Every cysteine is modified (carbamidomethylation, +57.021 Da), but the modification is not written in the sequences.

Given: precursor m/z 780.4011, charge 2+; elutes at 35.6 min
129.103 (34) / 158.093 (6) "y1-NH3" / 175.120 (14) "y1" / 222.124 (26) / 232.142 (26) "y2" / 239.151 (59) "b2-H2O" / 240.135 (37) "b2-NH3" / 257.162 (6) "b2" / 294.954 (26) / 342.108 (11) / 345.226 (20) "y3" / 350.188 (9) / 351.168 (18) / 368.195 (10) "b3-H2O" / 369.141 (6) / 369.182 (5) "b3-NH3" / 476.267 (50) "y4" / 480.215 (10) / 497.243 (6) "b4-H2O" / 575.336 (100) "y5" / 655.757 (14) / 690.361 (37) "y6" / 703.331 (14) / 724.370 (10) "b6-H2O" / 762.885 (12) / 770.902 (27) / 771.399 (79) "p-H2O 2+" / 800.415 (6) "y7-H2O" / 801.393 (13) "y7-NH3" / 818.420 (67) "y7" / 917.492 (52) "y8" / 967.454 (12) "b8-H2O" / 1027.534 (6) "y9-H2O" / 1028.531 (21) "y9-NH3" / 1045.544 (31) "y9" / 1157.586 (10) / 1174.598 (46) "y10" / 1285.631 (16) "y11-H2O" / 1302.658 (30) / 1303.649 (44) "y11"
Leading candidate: QKQ[+0.9840]EQVQDVMLGR - highly likely or QKQEQVQDVMLGR as its M+1 isotope - less likely or Q[+0.9840]KQEQVQDVMLGR - less likely
Formula: C64H110N20O23S
Monoisotopic mass: 1558.7773 Da
Precursor error: +6.6 ppm
Explained intensity: 76%
Precursor neutral mass: 1558.788 Da
Residues the ladder does not order: Q1-K2

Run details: Sample organism: Homo sapiens. Proteolytic enzyme: trypsin. Note that fragmentation was by HCD.